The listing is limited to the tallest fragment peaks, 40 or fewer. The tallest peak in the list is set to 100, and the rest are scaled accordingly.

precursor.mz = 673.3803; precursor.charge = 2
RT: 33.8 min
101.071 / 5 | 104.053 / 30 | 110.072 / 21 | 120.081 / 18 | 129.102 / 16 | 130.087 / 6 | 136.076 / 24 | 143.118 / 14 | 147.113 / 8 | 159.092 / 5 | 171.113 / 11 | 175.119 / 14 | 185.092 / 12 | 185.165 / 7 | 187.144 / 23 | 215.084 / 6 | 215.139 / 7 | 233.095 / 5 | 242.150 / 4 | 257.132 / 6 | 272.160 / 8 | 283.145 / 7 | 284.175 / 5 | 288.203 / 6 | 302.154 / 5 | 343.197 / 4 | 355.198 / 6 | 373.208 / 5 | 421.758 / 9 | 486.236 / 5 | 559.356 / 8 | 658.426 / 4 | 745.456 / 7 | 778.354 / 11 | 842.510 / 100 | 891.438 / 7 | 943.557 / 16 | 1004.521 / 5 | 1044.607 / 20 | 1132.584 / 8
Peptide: GLMTTPSVSLAIR (99%)
PTMs: none | Molecular formula: C58H104N16O18S | Theoretical neutral mass: 1344.7435 Da | Error: +1.9 ppm | Backbone bonds with an ion: 9 of 12 | Order not shown by the fragments: G1-L2, S9-A11
Matched peaks:
101.071 / 5 ? | 104.053 / 30 imm(M) | 110.072 / 21 ? | 120.081 / 18 ? | 129.102 / 16 ? | 130.087 / 6 ? | 136.076 / 24 ? | 143.118 / 14 a2 | 147.113 / 8 ? | 159.092 / 5 ? | 171.113 / 11 b2 | 175.119 / 14 y1 | 185.092 / 12 int PS | 185.165 / 7 ? | 187.144 / 23 ? | 215.084 / 6 int MT-H2O | 215.139 / 7 ? | 233.095 / 5 int MT | 242.150 / 4 ? | 257.132 / 6 ? | 272.160 / 8 int SLA | 283.145 / 7 ? | 284.175 / 5 ? | 288.203 / 6 y2 | 302.154 / 5 b3 | 343.197 / 4 ? | 355.198 / 6 ? | 373.208 / 5 ? | 421.758 / 9 y8^2+ | 486.236 / 5 b5-H2O | 559.356 / 8 y5 | 658.426 / 4 y6 | 745.456 / 7 y7 | 778.354 / 11 ? | 842.510 / 100 y8 | 891.438 / 7 ? | 943.557 / 16 y9 | 1004.521 / 5 ? | 1044.607 / 20 y10 | 1132.584 / 8 ?

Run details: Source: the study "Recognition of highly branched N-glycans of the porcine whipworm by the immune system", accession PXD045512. Species sampled: Trichuris suis. Proteins were digested with trypsin. Instrument used: Q Exactive.